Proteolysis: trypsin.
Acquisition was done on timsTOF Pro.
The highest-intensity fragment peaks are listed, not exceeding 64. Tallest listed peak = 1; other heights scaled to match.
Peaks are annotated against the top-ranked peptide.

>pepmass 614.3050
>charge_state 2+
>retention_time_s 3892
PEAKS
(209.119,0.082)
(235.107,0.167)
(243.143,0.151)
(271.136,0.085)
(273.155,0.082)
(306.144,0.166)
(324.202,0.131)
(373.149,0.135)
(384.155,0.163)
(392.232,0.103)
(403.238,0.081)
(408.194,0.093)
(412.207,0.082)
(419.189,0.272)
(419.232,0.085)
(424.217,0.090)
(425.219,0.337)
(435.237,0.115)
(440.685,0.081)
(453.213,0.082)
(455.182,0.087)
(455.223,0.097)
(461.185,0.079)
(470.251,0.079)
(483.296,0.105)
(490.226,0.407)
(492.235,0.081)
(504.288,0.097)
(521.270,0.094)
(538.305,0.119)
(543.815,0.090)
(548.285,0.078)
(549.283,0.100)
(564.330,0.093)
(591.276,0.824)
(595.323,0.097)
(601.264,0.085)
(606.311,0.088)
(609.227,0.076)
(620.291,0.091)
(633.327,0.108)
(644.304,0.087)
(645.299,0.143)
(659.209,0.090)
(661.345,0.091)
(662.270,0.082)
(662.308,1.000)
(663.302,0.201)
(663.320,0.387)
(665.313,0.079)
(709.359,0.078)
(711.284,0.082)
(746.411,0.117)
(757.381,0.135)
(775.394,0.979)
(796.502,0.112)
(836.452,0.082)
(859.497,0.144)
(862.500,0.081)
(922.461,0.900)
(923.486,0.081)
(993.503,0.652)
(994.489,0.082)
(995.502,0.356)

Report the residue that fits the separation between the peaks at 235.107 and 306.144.
It works out to 71.037, which fits alanine (A) (residue mass 71.037).

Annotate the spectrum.
419.189 y3; 490.226 y4; 591.276 y5; 662.308 y6; 775.394 y7; 922.461 y8; 993.503 y9; 235.107 b2; 306.144 b3; 453.213 b4; 644.304 y6-H2O; 757.381 y7-H2O; 548.285 b5-H2O; 425.219 a4

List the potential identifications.
SFAFLATAEDR
ID confidence: near certain
Other possibilities: none found
Probable second peptide in the scan: AAGAVILEPIM[Oxidation]K (2+), giving 483.296 b6; 504.288 y4; 633.327 y5; 746.411 y6; 859.497 y7